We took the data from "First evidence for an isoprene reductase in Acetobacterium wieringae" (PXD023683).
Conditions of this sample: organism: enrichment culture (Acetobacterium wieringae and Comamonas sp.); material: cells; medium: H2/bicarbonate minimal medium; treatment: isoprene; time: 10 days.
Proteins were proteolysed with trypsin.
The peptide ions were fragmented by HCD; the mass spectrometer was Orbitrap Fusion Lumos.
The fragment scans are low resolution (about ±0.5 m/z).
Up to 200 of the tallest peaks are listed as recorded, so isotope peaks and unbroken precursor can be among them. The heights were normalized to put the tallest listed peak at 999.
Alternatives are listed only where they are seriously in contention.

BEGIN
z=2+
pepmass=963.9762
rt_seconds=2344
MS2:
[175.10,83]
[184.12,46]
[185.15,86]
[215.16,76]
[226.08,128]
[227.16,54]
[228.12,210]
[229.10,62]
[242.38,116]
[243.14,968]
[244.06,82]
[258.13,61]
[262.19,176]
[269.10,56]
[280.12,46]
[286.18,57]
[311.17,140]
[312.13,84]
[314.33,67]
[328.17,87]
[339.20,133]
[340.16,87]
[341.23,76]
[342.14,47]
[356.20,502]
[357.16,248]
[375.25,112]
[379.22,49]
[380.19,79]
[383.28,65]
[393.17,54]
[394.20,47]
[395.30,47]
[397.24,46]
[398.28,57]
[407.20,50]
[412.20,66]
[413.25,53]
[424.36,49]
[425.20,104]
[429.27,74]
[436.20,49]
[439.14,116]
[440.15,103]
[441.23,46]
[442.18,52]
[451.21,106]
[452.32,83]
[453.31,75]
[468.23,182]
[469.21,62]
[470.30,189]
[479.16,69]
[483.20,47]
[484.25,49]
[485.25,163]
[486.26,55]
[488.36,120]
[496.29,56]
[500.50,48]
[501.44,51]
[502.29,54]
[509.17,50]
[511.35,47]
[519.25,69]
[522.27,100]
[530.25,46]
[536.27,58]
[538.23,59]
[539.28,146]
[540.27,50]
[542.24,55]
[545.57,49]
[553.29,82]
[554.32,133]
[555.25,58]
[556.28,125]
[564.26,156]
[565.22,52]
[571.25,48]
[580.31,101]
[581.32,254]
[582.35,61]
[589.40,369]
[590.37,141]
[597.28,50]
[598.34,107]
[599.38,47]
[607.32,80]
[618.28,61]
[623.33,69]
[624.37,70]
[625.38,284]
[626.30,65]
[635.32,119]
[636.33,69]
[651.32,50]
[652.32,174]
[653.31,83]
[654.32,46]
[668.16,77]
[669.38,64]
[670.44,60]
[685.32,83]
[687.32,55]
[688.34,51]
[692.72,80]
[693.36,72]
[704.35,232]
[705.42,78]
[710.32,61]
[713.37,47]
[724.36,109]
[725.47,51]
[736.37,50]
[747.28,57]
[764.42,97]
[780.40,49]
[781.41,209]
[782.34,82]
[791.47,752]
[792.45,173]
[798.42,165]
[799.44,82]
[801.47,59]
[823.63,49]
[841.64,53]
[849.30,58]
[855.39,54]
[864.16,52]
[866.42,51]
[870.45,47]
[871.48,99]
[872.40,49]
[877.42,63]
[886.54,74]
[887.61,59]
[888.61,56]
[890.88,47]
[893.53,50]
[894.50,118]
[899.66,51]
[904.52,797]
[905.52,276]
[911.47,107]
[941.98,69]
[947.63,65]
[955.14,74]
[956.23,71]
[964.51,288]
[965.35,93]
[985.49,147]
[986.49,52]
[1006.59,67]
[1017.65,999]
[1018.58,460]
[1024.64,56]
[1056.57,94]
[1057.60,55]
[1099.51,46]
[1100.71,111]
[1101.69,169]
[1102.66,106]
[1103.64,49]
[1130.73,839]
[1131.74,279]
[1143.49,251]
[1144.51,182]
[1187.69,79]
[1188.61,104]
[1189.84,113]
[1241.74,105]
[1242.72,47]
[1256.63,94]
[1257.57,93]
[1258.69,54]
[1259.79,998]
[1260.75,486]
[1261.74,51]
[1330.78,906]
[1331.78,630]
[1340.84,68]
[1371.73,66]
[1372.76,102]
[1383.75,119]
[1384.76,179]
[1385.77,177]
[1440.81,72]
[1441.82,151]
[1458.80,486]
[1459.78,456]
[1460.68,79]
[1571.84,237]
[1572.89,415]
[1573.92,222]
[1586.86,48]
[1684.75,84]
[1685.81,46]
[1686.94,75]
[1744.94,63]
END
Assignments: 215.16 a2 | 226.08 b2-NH3 | 243.14 b2 | 328.17 a3 | 339.20 b3-NH3 | 356.20 b3 | 439.14 y3 | 536.27 y4-H2O | 539.28 b5-NH3 | 540.27 b5-NH3 iso1 | 554.32 y4 | 555.25 y4 iso1 | 556.28 b5 | 607.32 y5-H2O | 625.38 y5 | 626.30 y5 iso1 | 724.36 y6 | 725.47 y6 iso1 | 871.48 y7 or b8 | 985.49 y8 | 986.49 y8 iso1 | 1056.57 y9 or b10 | 1143.49 y10 | 1144.51 y10 iso1 | 1256.63 y11 | 1257.57 y11 iso1 | 1371.73 y12 | 1440.81 y13-H2O | 1458.80 y13 | 1459.78 y13 iso1 | 1571.84 y14 | 1684.75 y15 | 1685.81 y15 iso1
Interpretation: NQIISDISANFVADYEK - 99%
PTMs: none
Molecular formula: C85H131N21O30
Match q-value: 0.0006
Observed mass: 1925.938 Da